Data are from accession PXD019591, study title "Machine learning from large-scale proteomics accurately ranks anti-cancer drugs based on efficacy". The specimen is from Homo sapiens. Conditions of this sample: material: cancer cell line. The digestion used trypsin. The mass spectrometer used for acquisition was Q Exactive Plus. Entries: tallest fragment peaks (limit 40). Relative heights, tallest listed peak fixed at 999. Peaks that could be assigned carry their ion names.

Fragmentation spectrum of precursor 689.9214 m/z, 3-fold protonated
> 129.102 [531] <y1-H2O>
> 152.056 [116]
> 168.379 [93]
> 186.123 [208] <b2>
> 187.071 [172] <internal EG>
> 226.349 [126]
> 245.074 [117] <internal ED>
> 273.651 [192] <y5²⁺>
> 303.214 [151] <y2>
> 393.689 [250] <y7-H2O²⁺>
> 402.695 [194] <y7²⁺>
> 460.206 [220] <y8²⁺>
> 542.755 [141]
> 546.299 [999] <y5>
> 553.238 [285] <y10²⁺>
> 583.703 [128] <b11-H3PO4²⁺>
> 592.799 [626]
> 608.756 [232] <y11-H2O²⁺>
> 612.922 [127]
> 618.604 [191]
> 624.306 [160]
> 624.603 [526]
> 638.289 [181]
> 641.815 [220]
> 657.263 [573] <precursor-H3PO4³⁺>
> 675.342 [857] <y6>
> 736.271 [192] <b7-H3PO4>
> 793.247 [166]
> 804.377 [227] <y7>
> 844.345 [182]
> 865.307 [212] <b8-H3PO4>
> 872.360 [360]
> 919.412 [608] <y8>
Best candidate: KGS[Phospho]GS[Phospho]EQEGEDEEGGERK (0.90)
Elemental formula: C73H120N24O42P2
Cleavages seen: 7 of 17
Protein match: RNA polymerase-associated protein CTR9 homolog (CTR9, Q6PD62)
Protein positions: 939-956
Species: Homo sapiens